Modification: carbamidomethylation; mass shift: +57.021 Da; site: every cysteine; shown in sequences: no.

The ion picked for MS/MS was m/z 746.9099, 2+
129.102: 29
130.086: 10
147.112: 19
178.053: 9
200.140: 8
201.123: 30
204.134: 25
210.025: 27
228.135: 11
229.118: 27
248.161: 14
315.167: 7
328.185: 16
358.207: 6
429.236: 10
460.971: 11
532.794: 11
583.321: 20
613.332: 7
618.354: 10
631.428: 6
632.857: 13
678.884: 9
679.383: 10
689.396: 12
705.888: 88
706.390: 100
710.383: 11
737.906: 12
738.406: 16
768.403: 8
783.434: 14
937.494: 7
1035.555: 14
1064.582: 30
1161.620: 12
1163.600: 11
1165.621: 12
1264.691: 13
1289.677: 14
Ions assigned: 129.102 is y1-H2O; 130.086 is y1-NH3; 147.112 is y1; 201.123 is a2; 204.134 is y2; 229.118 is b2; 315.167 is y3-NH3; 328.185 is b3; 429.236 is b4; 532.794 is y10(2+); 583.321 is y11(2+); 613.332 is y6; 632.857 is y12(2+); 689.396 is y13(2+); 710.383 is y7; 737.906 is p-H2O(2+); 738.406 is p-NH3(2+); 783.434 is b7; 1064.582 is y10; 1161.620 is b11; 1165.621 is y11; 1264.691 is y12; 1289.677 is b12
ID: N[+0.9840]IVTPRTPPPSQGK
Confidence: secure, 99%
Calculated mass: 1491.8045 Da
Error: +0.5 ppm
Matched intensity: 51%
Bonds covered: 9 of 13
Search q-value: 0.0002
Protein: Myelin basic protein (MBP, P02686)
Position in protein: 226-239
Species: Homo sapiens
Residues whose order the peaks leave open: P5-T7, P9-S11

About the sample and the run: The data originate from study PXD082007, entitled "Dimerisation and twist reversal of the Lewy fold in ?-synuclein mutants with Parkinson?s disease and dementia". This sample is of Homo sapiens origin. Experimental condition: material: brain; extract: sarkosyl-insoluble fraction; clinical group: Parkinson's disease; method: label-free LC-MS/MS, Q Exactive Plus. Cleaved with trypsin. Fragment ions were generated by HCD.